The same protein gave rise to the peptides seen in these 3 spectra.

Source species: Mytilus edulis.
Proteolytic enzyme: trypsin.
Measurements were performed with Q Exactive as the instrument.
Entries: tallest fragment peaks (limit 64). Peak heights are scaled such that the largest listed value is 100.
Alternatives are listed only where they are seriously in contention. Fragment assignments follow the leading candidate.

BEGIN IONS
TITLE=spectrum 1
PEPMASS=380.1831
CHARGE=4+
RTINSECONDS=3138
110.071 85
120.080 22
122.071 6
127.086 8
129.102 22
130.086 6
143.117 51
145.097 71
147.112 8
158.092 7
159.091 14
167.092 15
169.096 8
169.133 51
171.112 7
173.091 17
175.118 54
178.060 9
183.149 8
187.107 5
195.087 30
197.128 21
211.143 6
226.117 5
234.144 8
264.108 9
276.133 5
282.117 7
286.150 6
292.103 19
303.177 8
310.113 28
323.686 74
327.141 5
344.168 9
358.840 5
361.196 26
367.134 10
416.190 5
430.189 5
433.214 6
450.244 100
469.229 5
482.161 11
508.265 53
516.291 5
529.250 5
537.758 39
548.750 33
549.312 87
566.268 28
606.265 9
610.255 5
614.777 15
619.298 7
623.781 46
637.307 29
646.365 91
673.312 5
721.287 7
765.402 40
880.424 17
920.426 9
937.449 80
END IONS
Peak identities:
m/z 175.118: y1 +R
m/z 361.196: y2 +W
m/z 508.265: y3 +F
m/z 637.307: y4 +E
m/z 765.402: y5 +K
m/z 880.424: y6 +D
m/z 937.449: y7 +G
m/z 469.229: y7++
m/z 537.758: y8++ +H
m/z 358.840: y8+++
m/z 566.268: y9++ +G
m/z 623.781: y10++ +D
m/z 416.190: y10+++
m/z 673.312: y11++ +V
m/z 173.091: b2 +TA
m/z 158.092: y1-NH3
m/z 344.168: y2-NH3
m/z 619.298: y4-H2O
m/z 920.426: y7-NH3
m/z 614.777: y10-H2O++
m/z 145.097: a2
m/z 143.117: internal AV-CO
m/z 167.092: internal GH-CO
m/z 171.112: internal AV
m/z 195.087: internal GH
m/z 310.113: internal DGH
m/z 367.134: internal DGHG
m/z 430.189: internal GDKE
m/z 110.071: imm(H)
m/z 120.080: imm(F)
m/z 159.091: imm(W)
Suggested sequence: TAVDGHGDKEFWR
Confidence: 99%

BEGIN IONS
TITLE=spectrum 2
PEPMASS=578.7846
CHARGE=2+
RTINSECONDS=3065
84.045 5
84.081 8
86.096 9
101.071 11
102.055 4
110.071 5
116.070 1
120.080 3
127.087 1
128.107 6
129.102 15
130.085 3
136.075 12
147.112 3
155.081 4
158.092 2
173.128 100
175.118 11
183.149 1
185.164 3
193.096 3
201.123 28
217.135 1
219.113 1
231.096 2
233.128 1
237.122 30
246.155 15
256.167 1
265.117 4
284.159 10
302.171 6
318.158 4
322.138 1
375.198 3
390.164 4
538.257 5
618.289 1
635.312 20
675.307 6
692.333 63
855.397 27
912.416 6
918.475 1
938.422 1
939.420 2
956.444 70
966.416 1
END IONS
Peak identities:
m/z 175.118: y1 +R
m/z 246.155: y2 +A
m/z 375.198: y3 +E
m/z 538.257: y4 +Y
m/z 635.312: y5 +P
m/z 318.158: y5++
m/z 692.333: y6 +G
m/z 855.397: y7 +Y
m/z 956.444: y8 +T
m/z 201.123: b2 +TV
m/z 302.171: b3 +T
m/z 158.092: y1-NH3
m/z 618.289: y5-NH3
m/z 675.307: y6-NH3
m/z 939.420: y8-NH3
m/z 284.159: b3-H2O
m/z 173.128: a2
m/z 127.087: internal GP-CO
m/z 155.081: internal GP
m/z 237.122: internal TY-CO
m/z 265.117: internal TY
m/z 322.138: internal TYG
m/z 390.164: internal PYE
m/z 84.045: imm(E-H2O)
m/z 102.055: imm(E)
m/z 136.075: imm(Y)
Suggested sequence: TVTYGPYEAR
Confidence: 99%

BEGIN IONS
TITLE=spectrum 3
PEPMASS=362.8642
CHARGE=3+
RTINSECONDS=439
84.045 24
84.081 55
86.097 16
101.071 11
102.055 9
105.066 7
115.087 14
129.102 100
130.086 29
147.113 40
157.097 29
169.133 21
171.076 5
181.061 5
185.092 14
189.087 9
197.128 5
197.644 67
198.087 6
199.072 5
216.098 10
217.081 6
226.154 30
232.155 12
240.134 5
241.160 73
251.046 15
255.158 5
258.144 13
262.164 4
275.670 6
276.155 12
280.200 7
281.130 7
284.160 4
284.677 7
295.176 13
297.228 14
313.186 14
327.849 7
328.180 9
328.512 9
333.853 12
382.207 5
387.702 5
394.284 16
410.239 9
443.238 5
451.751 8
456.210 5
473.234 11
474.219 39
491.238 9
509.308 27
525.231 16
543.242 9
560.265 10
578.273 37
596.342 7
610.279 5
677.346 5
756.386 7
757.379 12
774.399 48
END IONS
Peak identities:
m/z 147.113: y1 +K
m/z 276.155: y2 +E
m/z 578.273: y5 +SQS
m/z 677.346: y6 +V
m/z 774.399: y7 +P
m/z 387.702: y7++
m/z 451.751: y8++ +K
m/z 333.853: y9+++ +P
m/z 185.092: b2 +SP
m/z 313.186: b3 +K
m/z 157.097: b3++
m/z 410.239: b4 +P
m/z 509.308: b5 +V
m/z 255.158: b5++
m/z 596.342: b6 +S
m/z 129.102: y1-H2O
m/z 130.086: y1-NH3
m/z 258.144: y2-H2O
m/z 473.234: y4-H2O
m/z 474.219: y4-NH3
m/z 560.265: y5-H2O
m/z 281.130: y5-NH3++
m/z 756.386: y7-H2O
m/z 757.379: y7-NH3
m/z 443.238: y8-NH3++
m/z 295.176: b3-H2O
m/z 284.160: internal PVS
m/z 84.045: imm(E-H2O)
m/z 84.081: imm(K-NH3)
m/z 101.071: imm(Q)
m/z 102.055: imm(E)
Suggested sequence: SPKPVSQSEK
Confidence: 99%

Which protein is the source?
Dolichyl-diphosphooligosaccharide--protein glycosyltransferase subunit 1 (MEDL_18296, A0A8S3R481).

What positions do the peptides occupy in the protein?
TAVDGHGDKEFWR (652-664), SPKPVSQSEK (723-732), TVTYGPYEAR (733-742).

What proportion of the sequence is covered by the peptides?
Covered: 33 of 1088 residues = 3%.